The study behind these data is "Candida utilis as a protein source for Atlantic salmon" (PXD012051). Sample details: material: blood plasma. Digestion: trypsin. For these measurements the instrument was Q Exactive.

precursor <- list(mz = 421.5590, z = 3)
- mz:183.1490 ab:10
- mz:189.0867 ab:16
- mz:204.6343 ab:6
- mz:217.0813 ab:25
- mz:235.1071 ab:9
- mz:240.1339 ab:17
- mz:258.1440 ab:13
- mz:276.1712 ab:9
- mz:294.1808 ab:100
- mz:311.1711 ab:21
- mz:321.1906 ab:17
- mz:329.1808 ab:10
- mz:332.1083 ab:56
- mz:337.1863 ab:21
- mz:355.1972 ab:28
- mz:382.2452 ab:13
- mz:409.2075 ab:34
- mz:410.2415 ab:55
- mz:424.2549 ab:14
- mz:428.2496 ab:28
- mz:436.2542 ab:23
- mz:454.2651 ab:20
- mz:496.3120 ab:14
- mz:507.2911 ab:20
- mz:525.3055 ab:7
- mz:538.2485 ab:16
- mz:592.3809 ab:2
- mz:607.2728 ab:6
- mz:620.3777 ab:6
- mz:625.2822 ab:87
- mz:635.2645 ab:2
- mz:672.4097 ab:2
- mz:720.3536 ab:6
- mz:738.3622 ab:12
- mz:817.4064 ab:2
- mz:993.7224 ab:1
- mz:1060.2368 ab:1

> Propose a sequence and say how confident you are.
EKVAPLSEDFK (confidence 0.85) / EKAVPLSEDFK (confidence 0.10)

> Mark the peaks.
294.1808 y2
625.2822 y5
332.1083 internal SED
410.2415 b4-H2O
409.2075 y3
428.2496 b4
217.0813 internal SE
507.2911 b5-H2O
240.1339 b2-H2O
189.0867 internal SE-CO
538.2485 y4
258.1440 b2
738.3622 y6
276.1712 y2-H2O
525.3055 b5
720.3536 y6-H2O
607.2728 y5-H2O
620.3777 b6-H2O
817.4064 y7-H2O

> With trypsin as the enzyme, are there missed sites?
1 in total, after K2.

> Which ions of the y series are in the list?
y2, y3, y4, y5 and y6.

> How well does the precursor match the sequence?
Compared with the calculated m/z (421.5591), the error amounts to -0.2 ppm.

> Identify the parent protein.
Apolipoprotein A-I (apoa1, P27007), residues 224 to 234; the same sequence is also encoded elsewhere (other genes: 2).